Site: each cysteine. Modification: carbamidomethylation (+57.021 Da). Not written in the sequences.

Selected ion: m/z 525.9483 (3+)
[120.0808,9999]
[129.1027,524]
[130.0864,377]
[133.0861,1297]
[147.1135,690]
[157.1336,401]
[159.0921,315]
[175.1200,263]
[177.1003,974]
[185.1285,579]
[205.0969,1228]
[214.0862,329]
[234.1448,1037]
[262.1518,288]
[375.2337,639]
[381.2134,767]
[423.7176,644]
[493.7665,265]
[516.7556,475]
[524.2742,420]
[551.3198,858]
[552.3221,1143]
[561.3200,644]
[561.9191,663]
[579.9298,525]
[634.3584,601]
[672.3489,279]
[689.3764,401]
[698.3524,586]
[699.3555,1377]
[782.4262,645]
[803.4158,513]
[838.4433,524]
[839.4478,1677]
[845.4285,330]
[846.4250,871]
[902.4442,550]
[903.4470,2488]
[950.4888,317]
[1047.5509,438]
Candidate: LAVSSAPFNQWLSR (confidence 0.99)
Mods: none; Molecular formula: C72H110N20O20; Calculated monoisotopic mass: 1574.8205 Da; Precursor mass error: +1.6 ppm; Share of listed intensity explained: 42%; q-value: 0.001; Organism: Saccharomyces cerevisiae; Order not fixed by the main ion series: L1-A2, V3-A6
Fragment annotation:
- 120.08: Imm-F
- 157.13: a2
- 159.09: Imm-W
- 175.12: y1
- 185.13: b2
- 262.15: y2
- 375.23: y3
- 524.27: y8^2+
- 561.32: y4
- 672.35: y5-NH3
- 689.38: y5
- 803.42: y6
- 950.49: y7
- 1047.55: y8

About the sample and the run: The sample originates from Saccharomyces cerevisiae. Sample conditions: material: mitochondria. Proteins were digested with trypsin. Data acquired on Orbitrap Exploris 480.